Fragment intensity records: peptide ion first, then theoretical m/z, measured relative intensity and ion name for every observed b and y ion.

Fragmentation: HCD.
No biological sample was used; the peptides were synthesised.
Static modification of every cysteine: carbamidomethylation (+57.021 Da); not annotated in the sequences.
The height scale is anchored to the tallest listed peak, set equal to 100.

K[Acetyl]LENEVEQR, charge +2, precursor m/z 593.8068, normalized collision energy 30
[175.12] 7 [y(1)]
[284.20] 30 [b(2)]
[303.18] 15 [y(2)]
[413.24] 15 [b(3)]
[432.22] 15 [y(3)]
[527.28] 3 [b(4)]
[531.29] 18 [y(4)]
[656.33] 4 [b(5)]
[660.33] 10 [y(5)]
[755.39] 2 [b(6)]
[774.37] 35 [y(6)]
[903.42] 100 [y(7)]
[1016.50] 25 [y(8)]

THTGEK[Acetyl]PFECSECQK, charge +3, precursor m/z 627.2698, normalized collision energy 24
[147.11] 8 [y(1)]
[239.11] 4 [b(2)]
[275.17] 2 [y(2)]
[348.67] 32 [b(6)++]
[397.20] 22 [b(7)++]
[406.16] 14 [y(6)++]
[435.20] 8 [y(3)]
[470.73] 15 [b(8)++]
[526.23] 10 [b(5)]
[535.25] 18 [b(9)++]
[564.24] 7 [y(4)]
[592.74] 66 [y(9)++]
[615.27] 9 [b(10)++]
[651.28] 30 [y(5)]
[696.33] 100 [b(6)]
[811.31] 67 [y(6)]
[1069.49] 10 [b(9)]
[1087.42] 13 [y(8)]
[1184.47] 20 [y(9)]

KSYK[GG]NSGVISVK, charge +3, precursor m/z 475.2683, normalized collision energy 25
[147.11] 14 [y(1)]
[216.13] 6 [b(2)]
[223.65] 5 [y(4)++]
[246.18] 9 [y(2)]
[273.19] 4 [y(5)++]
[301.70] 1 [y(6)++]
[311.17] 20 [b(4)++]
[333.21] 30 [y(3)]
[345.21] 9 [y(7)++]
[368.19] 14 [b(5)++]
[379.20] 15 [b(3)]
[402.23] 2 [y(8)++]
[411.71] 24 [b(6)++]
[440.22] 9 [b(7)++]
[446.30] 88 [y(4)]
[489.75] 10 [b(8)++]
[523.30] 9 [y(9)++]
[545.37] 30 [y(5)]
[546.30] 2 [b(9)++]
[589.81] 3 [b(10)++]
[602.39] 100 [y(6)]
[604.84] 4 [y(10)++]
[621.34] 15 [b(4)]
[639.35] 18 [b(11)++]
[648.35] 19 [y(11)++]
[689.42] 42 [y(7)]
[735.38] 8 [b(5)]
[803.46] 21 [y(8)]
[822.41] 3 [b(6)]
[879.43] 5 [b(7)]
[978.50] 3 [b(8)]